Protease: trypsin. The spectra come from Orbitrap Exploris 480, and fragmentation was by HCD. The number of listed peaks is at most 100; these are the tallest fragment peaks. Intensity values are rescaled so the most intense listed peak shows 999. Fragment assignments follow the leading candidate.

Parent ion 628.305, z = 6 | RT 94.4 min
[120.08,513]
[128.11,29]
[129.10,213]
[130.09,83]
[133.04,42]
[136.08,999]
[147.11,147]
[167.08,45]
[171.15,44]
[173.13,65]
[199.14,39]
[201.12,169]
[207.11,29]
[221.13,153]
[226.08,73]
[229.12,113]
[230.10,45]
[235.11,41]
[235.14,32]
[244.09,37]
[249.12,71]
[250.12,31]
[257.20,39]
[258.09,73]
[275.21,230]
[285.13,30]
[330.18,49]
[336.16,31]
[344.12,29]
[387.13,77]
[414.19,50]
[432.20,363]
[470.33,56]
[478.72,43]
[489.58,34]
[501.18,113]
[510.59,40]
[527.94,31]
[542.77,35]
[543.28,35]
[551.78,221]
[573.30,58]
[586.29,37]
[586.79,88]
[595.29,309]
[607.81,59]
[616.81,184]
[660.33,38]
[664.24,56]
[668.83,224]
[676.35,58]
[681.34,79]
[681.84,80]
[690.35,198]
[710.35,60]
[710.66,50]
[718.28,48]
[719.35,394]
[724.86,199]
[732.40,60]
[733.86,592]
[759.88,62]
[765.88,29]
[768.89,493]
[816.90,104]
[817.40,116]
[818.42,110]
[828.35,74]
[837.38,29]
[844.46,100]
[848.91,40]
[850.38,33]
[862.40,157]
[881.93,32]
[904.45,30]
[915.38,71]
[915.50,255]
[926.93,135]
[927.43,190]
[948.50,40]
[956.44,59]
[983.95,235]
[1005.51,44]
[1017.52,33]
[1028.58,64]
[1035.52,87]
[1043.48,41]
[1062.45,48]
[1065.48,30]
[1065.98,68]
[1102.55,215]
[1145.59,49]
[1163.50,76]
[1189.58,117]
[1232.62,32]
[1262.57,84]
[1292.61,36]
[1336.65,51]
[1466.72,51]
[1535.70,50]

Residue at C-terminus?
K (lysine).

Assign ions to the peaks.
120.08 = immonium F, 129.10 = y1-H2O, 130.09 = y1-NH3, 133.04 = immonium C(cam), 136.08 = immonium Y, 147.11 = y1, 171.15 = int VV-CO, 173.13 = int IS-CO, 199.14 = int VV, 201.12 = int IS, 207.11 = int SF-CO, 221.13 = int TF-CO, 226.08 = int EN-H2O, 230.10 = int PC[+57.0215]-CO, 235.11 = int SF, 244.09 = int EN, 249.12 = int TF, 257.20 = y2-H2O, 258.09 = int PC[+57.0215], 275.21 = y2, 285.13 = int FH, 336.16 = int TFS, 387.13 = int PC[+57.0215]E, 414.19 = b3-H2O, 432.20 = b3, 489.58 = b12³⁺, 501.18 = int PC[+57.0215]EN, 542.77 = y10-H2O²⁺, 543.28 = y10-H2O²⁺ 13C, 551.78 = y10²⁺, 573.30 = b9²⁺, 586.29 = y11-H2O²⁺, 595.29 = y11²⁺, 607.81 = b10-H2O²⁺, 616.81 = b10²⁺, 664.24 = int PC[+57.0215]ENY, 668.83 = y12²⁺, 690.35 = b11²⁺, 710.35 = y13-H2O²⁺, 710.66 = b17³⁺, 719.35 = y13²⁺, 724.86 = b12-H2O²⁺, 732.40 = y6, 733.86 = b12²⁺, 759.88 = y14-H2O²⁺, 768.89 = y14²⁺, 818.42 = y15²⁺, 862.40 = b14²⁺, 904.45 = y8, 926.93 = b15²⁺, 927.43 = b15²⁺ 13C, 983.95 = b16²⁺, 1065.48 = b17²⁺, 1065.98 = b17²⁺ 13C, 1102.55 = y10, 1145.59 = b9, 1189.58 = y11, 1232.62 = b10, 1336.65 = y12, 1466.72 = b12

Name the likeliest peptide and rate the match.
FFHPEARFISFSPC[+57.0215]ENYVVTFSPTGDRGEDKK
Assignment confidence: confident
Not ruled out: n/a

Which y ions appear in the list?
y1, y2, y6, y8, y10, y11, y12, y13, y14 and y15.

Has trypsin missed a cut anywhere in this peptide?
Missed after R7, R27 and K31; count 3.

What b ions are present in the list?
b3, b9, b10, b11, b12, b14, b15, b16 and b17.